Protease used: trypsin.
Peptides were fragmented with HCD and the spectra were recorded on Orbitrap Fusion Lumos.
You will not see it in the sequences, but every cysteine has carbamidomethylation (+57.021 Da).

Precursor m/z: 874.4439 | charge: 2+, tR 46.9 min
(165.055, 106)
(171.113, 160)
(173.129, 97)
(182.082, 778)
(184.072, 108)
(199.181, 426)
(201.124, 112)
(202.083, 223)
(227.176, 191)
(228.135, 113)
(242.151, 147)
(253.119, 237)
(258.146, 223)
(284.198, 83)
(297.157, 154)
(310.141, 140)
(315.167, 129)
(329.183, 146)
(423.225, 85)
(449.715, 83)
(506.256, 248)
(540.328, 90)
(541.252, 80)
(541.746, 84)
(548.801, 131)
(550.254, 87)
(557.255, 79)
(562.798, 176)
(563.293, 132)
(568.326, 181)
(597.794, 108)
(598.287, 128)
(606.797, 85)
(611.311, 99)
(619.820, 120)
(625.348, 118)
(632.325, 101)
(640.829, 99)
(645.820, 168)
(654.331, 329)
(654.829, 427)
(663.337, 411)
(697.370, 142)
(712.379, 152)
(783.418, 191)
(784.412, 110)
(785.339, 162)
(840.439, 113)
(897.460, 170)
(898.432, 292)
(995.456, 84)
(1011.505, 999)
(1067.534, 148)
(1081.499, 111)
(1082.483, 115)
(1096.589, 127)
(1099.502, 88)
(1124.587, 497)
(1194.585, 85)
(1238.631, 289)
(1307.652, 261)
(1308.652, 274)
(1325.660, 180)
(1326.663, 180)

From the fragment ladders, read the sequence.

The precursor has m/z 874.4439 and charge 2+, which gives a neutral mass of 1746.873 Da.

y-ion ladder, read starting at the C-terminus, from H2O plus a proton (19.018):
y1 182.082: +163.064 = Y
y2 253.119: +71.037 = A
y3 310.141: +57.022 = G
y4 423.225: +113.084 = L/I
Between the last y ion and the whole peptide (MH+): 1324.66 = a gap (residues unknown)

b ions read from the N-terminal end; the starting point is a proton (1.007):
b2 227.176: +226.169 = tentatively L/I + L/I
b3 284.198: +57.022 = G
b5 568.326: +284.128 = a gap (could be F + H, in either order)
b6 625.348: +57.022 = G
b7 712.379: +87.031 = S
b8 783.418: +71.039 = A
b9 840.439: +57.021 = G
b10 897.460: +57.021 = G
b11 1011.505: +114.045 = N
b12 1124.587: +113.082 = L/I
b13 1238.631: +114.044 = N
b14 1325.660: +87.029 = S

Sequence with mass gaps: (226.169 Da)G(284.128 Da)GSAGGNLNSLGAY. Mass does not tell L from I, so L stands for either.

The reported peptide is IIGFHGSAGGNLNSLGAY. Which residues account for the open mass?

II weighs 226.168, for the gap of 226.169.
FH weighs 284.127, for the gap of 284.128.
Whole peptide: calculated 1746.869 Da, measured 1746.873.

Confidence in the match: 0.99
Peak annotations:
int(IG): 171.113
int(SL-CO): 173.129
y(1): 182.082
int(NS-H2O): 184.072
a(2): 199.181
int(SL): 201.124
int(NS): 202.083
b(2): 227.176
int(NL): 228.135
int(LGA): 242.151
y(2): 253.119
int(SLG): 258.146
b(3): 284.198
int(LNS-H2O): 297.157
y(3): 310.141
int(LNS): 315.167
int(SLGA): 329.183
y(4): 423.225
b(11)++: 506.256
a(5): 540.328
b(12)++: 562.798
b(5): 568.326
b(13)-NH3++: 611.311
b(13)++: 619.820
b(6): 625.348
b(14)-H2O++: 654.331
b(14)-H2O++ M+1: 654.829
b(14)++: 663.337
b(7): 712.379
b(8): 783.418
b(9): 840.439
b(10): 897.460
b(11): 1011.505
a(12): 1096.589
b(12): 1124.587
b(13): 1238.631
b(14)-H2O: 1307.652
b(14)-H2O M+1: 1308.652
b(14): 1325.660
b(14) M+1: 1326.663